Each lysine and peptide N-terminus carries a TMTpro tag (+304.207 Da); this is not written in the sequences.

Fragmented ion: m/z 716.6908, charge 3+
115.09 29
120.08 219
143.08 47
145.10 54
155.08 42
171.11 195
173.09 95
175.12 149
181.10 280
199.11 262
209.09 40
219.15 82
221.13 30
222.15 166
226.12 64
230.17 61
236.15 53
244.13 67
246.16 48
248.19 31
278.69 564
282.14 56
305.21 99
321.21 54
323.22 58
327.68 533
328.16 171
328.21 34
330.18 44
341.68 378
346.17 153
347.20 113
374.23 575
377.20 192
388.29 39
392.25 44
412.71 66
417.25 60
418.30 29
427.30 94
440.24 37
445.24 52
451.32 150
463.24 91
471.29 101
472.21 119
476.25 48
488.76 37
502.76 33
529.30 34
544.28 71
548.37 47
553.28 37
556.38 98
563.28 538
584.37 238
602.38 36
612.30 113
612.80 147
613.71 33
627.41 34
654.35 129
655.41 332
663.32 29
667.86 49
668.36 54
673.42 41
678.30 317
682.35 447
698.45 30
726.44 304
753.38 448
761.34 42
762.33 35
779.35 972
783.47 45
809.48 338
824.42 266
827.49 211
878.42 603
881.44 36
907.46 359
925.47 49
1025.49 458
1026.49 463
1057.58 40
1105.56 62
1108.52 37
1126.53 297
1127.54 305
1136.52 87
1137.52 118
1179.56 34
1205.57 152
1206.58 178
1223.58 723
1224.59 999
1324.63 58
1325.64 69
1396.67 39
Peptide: S[Phospho]PLAATPTFVTDSETAR
Confidence in the match: secure
Runners-up: n/a
Elemental formula: C84[13C]7H148N21[15N]2O34P; Matched intensity: 71%; Backbone bonds with an ion: 15 of 16; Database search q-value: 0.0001; Order not shown by the fragments: P2-L3
Peak labels: int. AA-CO (115.09), immonium F (120.08), int. AA (143.08), int. AT-CO (145.10), int. AT-H2O (155.08), int. TP-CO (171.11), int. AT (173.09), y1 (175.12), int. TP-H2O (181.10), int. TP (199.11), int. AAT-H2O (226.12), int. AAT (244.13), y2 (246.16), y5²⁺ (282.14), tag ion (305.21), int. PTF-H2O (328.16), y3-NH3 (330.18), int. PTF (346.17), y3 (347.20), int. PTFV (445.24), b2-H3PO4 (471.29), b1 (472.21), y4 (476.25), y5 (563.28), b3-H3PO4 (584.37), y11²⁺ (612.30), y11²⁺ isotope (612.80), a3 (654.35), b4-H3PO4 (655.41), y6 (678.30), b3 (682.35), b5-H3PO4 (726.44), b4 (753.38), y7-H2O (761.34), y7-NH3 (762.33), y7 (779.35), b5 (824.42), b6-H3PO4 (827.49), y8 (878.42), b6-H2O (907.46), b6 (925.47), y9 (1025.49), y9 isotope (1026.49), b8-H2O (1105.56), y10-H2O (1108.52), y10 (1126.53), y10 isotope (1127.54), y11-H2O (1205.57), y11-H2O isotope (1206.58), y11 (1223.58), y11 isotope (1224.59), y12 (1324.63), y12 isotope (1325.64)

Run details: TMT-labelled peptides enriched for phosphopeptides (pS/pT/pY), fractionated, analysed by LC-MS with a 180 min gradient. Conditions of this sample: fraction: 1. Digestion enzyme: trypsin. Ion dissociation was performed by HCD.